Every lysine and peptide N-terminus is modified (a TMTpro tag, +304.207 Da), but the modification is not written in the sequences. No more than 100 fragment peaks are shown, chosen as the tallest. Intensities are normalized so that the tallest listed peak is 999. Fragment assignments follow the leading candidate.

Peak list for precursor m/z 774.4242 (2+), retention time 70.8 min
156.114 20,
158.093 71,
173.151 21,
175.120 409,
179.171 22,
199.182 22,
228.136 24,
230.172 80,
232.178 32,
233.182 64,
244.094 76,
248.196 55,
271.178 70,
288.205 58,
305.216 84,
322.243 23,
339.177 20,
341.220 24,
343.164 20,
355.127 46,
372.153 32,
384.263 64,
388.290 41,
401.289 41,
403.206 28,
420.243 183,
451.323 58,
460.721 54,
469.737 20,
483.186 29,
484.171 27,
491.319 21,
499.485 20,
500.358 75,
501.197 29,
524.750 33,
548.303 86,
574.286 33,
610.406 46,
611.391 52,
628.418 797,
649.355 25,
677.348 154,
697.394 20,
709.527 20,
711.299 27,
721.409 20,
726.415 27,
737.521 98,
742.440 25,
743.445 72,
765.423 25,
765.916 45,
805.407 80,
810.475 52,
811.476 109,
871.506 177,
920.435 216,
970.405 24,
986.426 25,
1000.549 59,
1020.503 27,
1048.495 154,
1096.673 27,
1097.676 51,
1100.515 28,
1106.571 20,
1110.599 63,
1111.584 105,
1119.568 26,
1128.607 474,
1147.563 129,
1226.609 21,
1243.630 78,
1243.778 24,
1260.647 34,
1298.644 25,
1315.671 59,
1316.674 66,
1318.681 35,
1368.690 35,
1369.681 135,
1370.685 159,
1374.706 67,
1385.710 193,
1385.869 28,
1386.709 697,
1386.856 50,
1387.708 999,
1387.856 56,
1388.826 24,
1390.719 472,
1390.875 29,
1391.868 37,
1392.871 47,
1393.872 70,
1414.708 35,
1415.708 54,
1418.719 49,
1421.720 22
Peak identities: y1 at 175.12, y2 at 288.21, y3 at 401.29, y4 at 500.36, y5 at 628.42, y6 at 743.45, y7 at 871.51, y8 at 1000.55, y9 at 1128.61, b1 at 420.24, b2 at 548.30, b3 at 677.35, b4 at 805.41, b5 at 920.44, b6 at 1048.50, b7 at 1147.56, b8 at 1260.65, y1-NH3 at 158.09, y2-NH3 at 271.18, y3-NH3 at 384.26, y5-NH3 at 611.39, y6-NH3 at 726.42, y9-H2O at 1110.60, y9-NH3 at 1111.58, b8-NH3 at 1243.63, a3 at 649.36, a6 at 1020.50, a7 at 1119.57, prec-H2O^2 at 765.42, prec-NH3^2 at 765.92, QV internal at 228.14, QD internal at 244.09, QVL internal at 341.22, DQV internal at 343.16, QDQ internal at 372.15, QEQD internal at 501.20, intact tag at 305.22
Top candidate: DQEQDQVLLR
Probability correct: 0.99
Runners-up: nothing close
Mods: only the fixed ones | Calculated mass: 1546.8276 Da | Explained intensity: 46% | Bond coverage: 9 of 9 | Source protein: Interleukin-33 (Il33, Q8BVZ5) | Residues: 150-159 | Protein's organism: Mus musculus | Precursor neutral mass: 1546.834 Da | Stretches of unproven order: none

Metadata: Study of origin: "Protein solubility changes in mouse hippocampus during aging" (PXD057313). The sample is from Mus musculus. Sample conditions: run type: fraction series; material: hippocampus; fraction: 20. Digestion was done with trypsin. The spectra come from Orbitrap Exploris 480, and fragmentation was by HCD.